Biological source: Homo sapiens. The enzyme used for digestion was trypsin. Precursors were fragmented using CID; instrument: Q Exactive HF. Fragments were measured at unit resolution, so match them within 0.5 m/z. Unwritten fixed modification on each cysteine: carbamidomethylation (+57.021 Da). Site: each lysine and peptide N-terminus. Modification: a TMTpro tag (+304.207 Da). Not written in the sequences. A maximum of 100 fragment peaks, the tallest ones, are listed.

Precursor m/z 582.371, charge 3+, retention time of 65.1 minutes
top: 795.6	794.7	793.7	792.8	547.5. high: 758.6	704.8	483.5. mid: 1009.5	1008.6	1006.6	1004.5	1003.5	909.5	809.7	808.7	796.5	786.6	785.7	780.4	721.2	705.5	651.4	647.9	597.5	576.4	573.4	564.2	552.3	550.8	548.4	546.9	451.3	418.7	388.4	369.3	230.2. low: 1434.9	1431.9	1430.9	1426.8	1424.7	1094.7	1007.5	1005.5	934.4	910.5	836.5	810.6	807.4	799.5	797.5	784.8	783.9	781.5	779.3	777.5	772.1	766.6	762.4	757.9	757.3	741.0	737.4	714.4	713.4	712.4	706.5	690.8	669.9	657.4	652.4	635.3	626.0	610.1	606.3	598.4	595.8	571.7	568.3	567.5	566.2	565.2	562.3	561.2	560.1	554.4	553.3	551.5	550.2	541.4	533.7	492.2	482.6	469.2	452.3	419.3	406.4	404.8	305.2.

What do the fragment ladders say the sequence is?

Charge 3+ and m/z 582.371 put the neutral mass of the precursor at 1744.091 Da.

Beginning at water plus a proton (19.018), read the y ions from the C-terminus:
y1 451.3: +432.3 = K(+304.21)
y2 552.3: +101.0 = T
y3 651.4: +99.1 = V
y4 780.4: +129.0 = E
y5 909.5: +129.1 = E
y6 1008.6: +99.1 = V
MH+ - last y ion: 736.5 = K(+304.21) with the terminal +304.21

b series from the N-terminal end, starting value H+ (1.007):
b2 836.5: +835.5 = a gap consistent with K(+304.21) + V, after taking off the terminal +304.21
b4 1094.7: +258.2 = perhaps E + E
Difference between MH+ less water and the last b ion: 632.4 = residues not identified by this step

With a calculated mass of 1744.092 Da, KVEEVTK is the matched peptide.

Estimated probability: 99%
Peaks accounted for: 369.3 [b1^2], 418.7 [b2^2], 451.3 [y1], 452.3 [y1 13C], 483.5 [b3^2], 547.5 [b4^2], 552.3 [y2], 553.3 [y2 13C], 597.5 [b5^2], 647.9 [b6^2], 651.4 [y3], 652.4 [y3 13C], 762.4 [y4-18], 780.4 [y4], 781.5 [y4 13C], 836.5 [b2], 909.5 [y5], 910.5 [y5 13C], 1008.6 [y6], 1009.5 [y6 13C], 1094.7 [b4]